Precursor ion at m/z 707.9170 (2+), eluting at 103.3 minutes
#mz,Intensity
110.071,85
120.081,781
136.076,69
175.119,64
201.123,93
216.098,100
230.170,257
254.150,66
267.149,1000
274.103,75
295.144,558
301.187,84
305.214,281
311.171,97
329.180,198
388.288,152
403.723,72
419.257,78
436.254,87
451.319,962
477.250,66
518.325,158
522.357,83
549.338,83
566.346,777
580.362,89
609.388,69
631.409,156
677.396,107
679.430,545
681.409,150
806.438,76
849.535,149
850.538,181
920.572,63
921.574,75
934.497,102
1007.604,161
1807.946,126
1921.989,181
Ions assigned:
- 451.32: y1 +K(tmtpro)
- 566.35: y2 +D
- 679.43: y3 +I
- 849.54: y5 +GL
- 920.57: y6 +A
- 1007.60: y7 +S
- 295.14: b2 +FF
- 477.25: b4-H2O
- 267.15: a2
- 201.12: int LS
- 216.10: int SAG
- 329.18: int LSAG
- 120.08: F immonium
- 305.21: tag ion
Interpretation: FFLSAGLIDK(tmtpro) (99%)
Modifications: a TMTpro tag on K10; Formula: C62[13C]7H108N12[15N]2O17; Theoretical neutral mass: 1413.8192 Da; Matched intensity: 67%; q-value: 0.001; From protein: Transmembrane protein 43 (Tmem43, Q9DBS1); Protein's organism: Mus musculus

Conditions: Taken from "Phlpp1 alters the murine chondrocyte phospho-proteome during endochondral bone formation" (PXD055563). Sample from Mus musculus. Recorded for this sample: material: chondrocytes; extract: total protein (unenriched); fraction: 07. The sample was digested using trypsin. The instrument used was Orbitrap Fusion Lumos.